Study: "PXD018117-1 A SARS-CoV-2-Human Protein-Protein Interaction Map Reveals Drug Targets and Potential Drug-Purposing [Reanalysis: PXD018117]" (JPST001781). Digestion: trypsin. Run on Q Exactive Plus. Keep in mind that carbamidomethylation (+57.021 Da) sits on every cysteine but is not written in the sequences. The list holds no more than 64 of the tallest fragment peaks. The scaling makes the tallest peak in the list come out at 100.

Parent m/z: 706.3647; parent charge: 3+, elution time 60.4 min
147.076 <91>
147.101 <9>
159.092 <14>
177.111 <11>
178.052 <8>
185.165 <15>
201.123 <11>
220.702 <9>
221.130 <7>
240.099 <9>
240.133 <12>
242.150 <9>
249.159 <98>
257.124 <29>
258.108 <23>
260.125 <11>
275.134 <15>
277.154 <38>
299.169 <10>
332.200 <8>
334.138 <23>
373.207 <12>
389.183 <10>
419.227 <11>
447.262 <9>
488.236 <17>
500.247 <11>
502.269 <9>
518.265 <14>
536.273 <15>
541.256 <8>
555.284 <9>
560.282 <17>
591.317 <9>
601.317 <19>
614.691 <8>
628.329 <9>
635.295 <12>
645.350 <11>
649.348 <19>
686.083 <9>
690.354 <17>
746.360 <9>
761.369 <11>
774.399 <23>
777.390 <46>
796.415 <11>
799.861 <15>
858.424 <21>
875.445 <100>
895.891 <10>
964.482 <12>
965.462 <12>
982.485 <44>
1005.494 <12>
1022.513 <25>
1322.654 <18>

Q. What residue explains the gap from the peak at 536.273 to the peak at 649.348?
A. That is a gap of 113.075, so it matches leucine or isoleucine (L/I) (residue mass 113.084).

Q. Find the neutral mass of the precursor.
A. A neutral mass of 2116.072 Da follows from (m/z − 1.00728) × 3.

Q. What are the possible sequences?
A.
1) YLSTALFADLFTEKELQQ | confident, 99%

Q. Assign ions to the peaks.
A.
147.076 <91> [y1]
147.101 <9> [unassigned]
159.092 <14> [unassigned]
177.111 <11> [unassigned]
178.052 <8> [unassigned]
185.165 <15> [unassigned]
201.123 <11> [int(LS)]
220.702 <9> [unassigned]
221.130 <7> [unassigned]
240.099 <9> [unassigned]
240.133 <12> [unassigned]
242.150 <9> [int(LQ)]
249.159 <98> [a2]
257.124 <29> [y2-H2O]
258.108 <23> [y2-NH3]
260.125 <11> [int(STA)]
275.134 <15> [y2]
277.154 <38> [b2]
299.169 <10> [unassigned]
332.200 <8> [unassigned]
334.138 <23> [int(FAD)]
373.207 <12> [int(LSTA)]
389.183 <10> [unassigned]
419.227 <11> [unassigned]
447.262 <9> [unassigned]
488.236 <17> [int(TEKE)]
500.247 <11> [unassigned]
502.269 <9> [unassigned]
518.265 <14> [b5-H2O]
536.273 <15> [b5]
541.256 <8> [unassigned]
555.284 <9> [unassigned]
560.282 <17> [unassigned]
591.317 <9> [unassigned]
601.317 <19> [unassigned]
614.691 <8> [unassigned]
628.329 <9> [y5-NH3]
635.295 <12> [unassigned]
645.350 <11> [y5]
649.348 <19> [b6]
686.083 <9> [unassigned]
690.354 <17> [unassigned]
746.360 <9> [unassigned]
761.369 <11> [unassigned]
774.399 <23> [y6]
777.390 <46> [unassigned]
796.415 <11> [b7]
799.861 <15> [unassigned]
858.424 <21> [y7-NH3]
875.445 <100> [y7]
895.891 <10> [unassigned]
964.482 <12> [b9-H2O]
965.462 <12> [unassigned]
982.485 <44> [b9]
1005.494 <12> [y8-NH3]
1022.513 <25> [y8]
1322.654 <18> [unassigned]

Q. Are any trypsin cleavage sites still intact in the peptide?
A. 1, located after K14.